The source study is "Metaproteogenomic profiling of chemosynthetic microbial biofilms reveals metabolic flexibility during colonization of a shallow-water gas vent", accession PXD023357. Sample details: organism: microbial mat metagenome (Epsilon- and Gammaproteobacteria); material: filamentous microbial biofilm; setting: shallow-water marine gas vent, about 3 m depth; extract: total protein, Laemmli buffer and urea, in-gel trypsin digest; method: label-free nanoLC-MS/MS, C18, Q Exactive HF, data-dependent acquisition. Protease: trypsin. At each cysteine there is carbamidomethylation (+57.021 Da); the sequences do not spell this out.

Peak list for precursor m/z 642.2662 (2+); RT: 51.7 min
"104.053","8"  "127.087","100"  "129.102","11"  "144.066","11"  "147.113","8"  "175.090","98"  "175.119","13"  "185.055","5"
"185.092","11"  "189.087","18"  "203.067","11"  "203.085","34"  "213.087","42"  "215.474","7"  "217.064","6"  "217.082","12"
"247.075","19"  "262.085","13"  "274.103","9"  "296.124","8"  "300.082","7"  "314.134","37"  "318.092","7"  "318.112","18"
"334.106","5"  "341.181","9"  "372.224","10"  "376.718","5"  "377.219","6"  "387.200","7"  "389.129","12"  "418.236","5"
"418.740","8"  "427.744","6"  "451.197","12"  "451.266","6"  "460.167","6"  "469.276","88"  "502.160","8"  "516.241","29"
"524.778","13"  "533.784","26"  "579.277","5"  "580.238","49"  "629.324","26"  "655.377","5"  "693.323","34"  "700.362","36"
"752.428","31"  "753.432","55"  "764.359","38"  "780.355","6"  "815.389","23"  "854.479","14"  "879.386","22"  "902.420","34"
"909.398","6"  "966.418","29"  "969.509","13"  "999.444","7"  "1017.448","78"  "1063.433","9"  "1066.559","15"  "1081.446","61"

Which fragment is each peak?
imm. M 104.053
a2 175.090
y1 175.119
b2 203.085
internal-SDA 274.103
internal-DSD-18 300.082
internal-DSD 318.092
b3 318.112
internal-MDS 334.106
y3-64 387.200
internal-DSDA 389.129
y3 451.197
b5-18 502.160
y4-64 516.241
y4 580.238
y5-64 629.324
y5 693.323
y6-64 700.362
y6 764.359
y7-64 815.389
y7 879.386
y8-64 902.420
y8 966.418
y9-64 1017.448
y9-18 1063.433
y9 1081.446

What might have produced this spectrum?
AMDSDAIEM[+15.9949]ER
Reliability: confident
Apparently also in the isolation window: DTPDTPSVPPQK, charge 2, m/z 641.32; its peaks: y1 147.113, b2 217.082, b3 314.134, y3 372.224, y4 469.276, y6 655.377, y7 752.428